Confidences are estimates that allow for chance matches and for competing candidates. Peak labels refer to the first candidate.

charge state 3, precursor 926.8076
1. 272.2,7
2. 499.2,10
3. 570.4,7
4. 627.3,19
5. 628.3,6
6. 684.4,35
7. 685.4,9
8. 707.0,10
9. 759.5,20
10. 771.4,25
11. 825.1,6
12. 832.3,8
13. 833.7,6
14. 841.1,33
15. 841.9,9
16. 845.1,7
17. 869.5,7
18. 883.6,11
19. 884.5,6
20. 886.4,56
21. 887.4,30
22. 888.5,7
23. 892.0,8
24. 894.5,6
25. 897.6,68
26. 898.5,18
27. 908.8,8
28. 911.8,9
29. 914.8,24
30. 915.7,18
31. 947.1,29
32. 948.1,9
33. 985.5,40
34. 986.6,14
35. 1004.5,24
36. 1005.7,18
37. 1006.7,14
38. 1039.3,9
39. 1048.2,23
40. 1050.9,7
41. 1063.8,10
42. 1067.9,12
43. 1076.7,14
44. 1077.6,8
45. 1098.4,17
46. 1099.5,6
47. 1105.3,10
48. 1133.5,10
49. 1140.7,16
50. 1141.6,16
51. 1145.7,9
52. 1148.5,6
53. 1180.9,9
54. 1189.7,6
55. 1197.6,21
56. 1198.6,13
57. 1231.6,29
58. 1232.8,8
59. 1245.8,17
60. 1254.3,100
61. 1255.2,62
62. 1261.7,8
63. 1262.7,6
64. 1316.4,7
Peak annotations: 771.4 y(7), 886.4 y(8), 985.5 y(9), 1261.7 y(11), 911.8 y(16)(2+), 759.5 b(12)(2+), 897.6 b(14)(2+), 947.1 b(15)(2+), 1004.5 b(16)(2+), 869.5 y(8)-NH3, 841.1 b(13)(2+) or b(6), 887.4 y(8) M+1, 986.6 y(9) M+1, 1262.7 y(11) M+1
Interpretation: M[+15.9949]FM[+15.9949]DQRDPDVHIYIVDNGIVKIK
Assignment confidence: 80%
Other possibilities: HGLDM[+15.9949]NSLNDRLLGIGQDKSVINPR [5%]
Different peptides fit this precursor.
Measured neutral mass: 2777.401 Da

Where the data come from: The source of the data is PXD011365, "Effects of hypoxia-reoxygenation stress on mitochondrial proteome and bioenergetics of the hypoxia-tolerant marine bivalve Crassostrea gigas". The biological source of the sample is Magallana gigas. Recorded for this sample: material: gill mitochondria; extract: phosphoprotein-enriched mitochondrial proteins. Cleaved with trypsin. Tandem mass spectra were obtained by CID. Fragments were measured at unit resolution, so match them within 0.5 m/z.